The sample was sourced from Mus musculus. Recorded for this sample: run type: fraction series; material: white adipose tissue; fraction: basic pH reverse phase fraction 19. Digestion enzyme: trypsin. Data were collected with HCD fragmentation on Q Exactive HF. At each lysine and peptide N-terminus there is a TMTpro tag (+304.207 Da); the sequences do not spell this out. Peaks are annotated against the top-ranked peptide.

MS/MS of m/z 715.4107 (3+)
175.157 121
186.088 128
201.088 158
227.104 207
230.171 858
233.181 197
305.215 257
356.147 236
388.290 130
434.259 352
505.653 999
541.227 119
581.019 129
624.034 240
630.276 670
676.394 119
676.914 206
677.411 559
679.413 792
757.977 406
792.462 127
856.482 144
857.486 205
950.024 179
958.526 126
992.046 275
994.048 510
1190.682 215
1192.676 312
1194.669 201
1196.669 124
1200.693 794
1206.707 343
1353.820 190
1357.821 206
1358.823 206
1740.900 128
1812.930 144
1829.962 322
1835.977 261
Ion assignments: 630.276 (y6), 434.259 (b1), 757.977 (b5++), 201.088 (y2-NH3), 305.215 (whole tag)
Rank 1: ETKKDPEEGQA
Reliability: 60%
Close rivals: nothing close